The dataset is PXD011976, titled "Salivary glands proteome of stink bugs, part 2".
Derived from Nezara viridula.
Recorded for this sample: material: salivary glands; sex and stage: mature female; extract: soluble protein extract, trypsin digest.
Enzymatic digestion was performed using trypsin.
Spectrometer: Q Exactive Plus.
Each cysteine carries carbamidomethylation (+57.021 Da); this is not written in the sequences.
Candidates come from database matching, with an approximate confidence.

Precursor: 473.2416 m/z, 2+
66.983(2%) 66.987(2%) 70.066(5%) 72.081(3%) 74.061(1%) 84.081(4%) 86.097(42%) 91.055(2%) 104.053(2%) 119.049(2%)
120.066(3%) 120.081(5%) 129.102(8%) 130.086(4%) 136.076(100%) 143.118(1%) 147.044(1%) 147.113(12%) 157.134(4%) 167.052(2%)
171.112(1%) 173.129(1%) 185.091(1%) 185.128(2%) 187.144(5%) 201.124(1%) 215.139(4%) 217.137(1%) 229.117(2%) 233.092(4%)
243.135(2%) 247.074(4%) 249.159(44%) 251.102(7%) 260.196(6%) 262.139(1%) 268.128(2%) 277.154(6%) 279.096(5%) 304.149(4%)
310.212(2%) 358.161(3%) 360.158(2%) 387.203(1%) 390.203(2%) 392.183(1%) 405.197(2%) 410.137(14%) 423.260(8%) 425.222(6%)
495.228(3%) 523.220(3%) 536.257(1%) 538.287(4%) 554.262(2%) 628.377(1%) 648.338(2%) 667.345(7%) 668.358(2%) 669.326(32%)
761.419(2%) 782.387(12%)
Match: YIMDYLK
Confidence: firm, 98%
Could also be: n/a
Explained intensity: 71%
Bond coverage: 5 of 6
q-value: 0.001
Protein: Uncharacterized protein (NEZAVI_LOCUS13872, A0A9P0MW20)
Position in protein: 215-221
Taxon: Nezara viridula
Assignments:
- immonium K-17, 84.081
- immonium L/I, 86.097
- immonium M, 104.053
- y1-18, 129.102
- y1-17, 130.086
- immonium Y, 136.076
- y1, 147.113
- int MD, 247.074
- a2, 249.159
- y2, 260.196
- b2, 277.154
- int IMD, 360.158
- int MDY, 410.137
- y3, 423.260
- a4, 495.228
- b4, 523.220
- y4, 538.287
- y5, 669.326
Probable second peptide in the scan: YDLEFMK (2+), giving b2 279.096, b3 392.183, y3 425.222, y4 554.262, y5 667.345